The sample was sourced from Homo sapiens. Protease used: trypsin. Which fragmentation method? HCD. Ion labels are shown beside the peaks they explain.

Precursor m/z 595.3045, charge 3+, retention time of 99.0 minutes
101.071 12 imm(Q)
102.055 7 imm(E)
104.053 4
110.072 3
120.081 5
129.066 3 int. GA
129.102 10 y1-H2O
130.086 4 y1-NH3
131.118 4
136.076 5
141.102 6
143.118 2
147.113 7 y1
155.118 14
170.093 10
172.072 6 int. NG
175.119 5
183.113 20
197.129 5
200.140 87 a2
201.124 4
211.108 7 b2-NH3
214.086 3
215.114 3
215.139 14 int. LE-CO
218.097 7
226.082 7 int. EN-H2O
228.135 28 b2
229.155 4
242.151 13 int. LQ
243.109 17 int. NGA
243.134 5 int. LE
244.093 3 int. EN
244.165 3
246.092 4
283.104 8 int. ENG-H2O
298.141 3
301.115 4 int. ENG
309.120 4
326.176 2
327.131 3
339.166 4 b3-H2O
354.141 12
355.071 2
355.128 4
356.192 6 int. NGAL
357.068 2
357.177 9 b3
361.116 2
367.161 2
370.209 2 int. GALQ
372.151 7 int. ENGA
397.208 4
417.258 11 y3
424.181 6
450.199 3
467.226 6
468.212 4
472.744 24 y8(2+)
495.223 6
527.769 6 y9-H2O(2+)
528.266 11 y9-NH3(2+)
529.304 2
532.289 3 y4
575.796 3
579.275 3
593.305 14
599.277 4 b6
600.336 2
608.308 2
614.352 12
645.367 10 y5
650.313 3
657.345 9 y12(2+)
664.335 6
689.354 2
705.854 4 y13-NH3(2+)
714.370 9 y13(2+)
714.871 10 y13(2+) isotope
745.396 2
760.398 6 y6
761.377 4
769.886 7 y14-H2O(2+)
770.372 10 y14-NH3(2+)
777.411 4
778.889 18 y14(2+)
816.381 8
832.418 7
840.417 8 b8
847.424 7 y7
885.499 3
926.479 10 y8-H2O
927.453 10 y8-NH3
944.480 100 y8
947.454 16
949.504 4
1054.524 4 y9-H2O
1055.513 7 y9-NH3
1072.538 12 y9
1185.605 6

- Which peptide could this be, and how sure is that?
  NLENGALQPSDLDRNK - near certain, 99%

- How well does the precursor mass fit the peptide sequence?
  Calculated m/z: 595.3026; error: +3.2 ppm.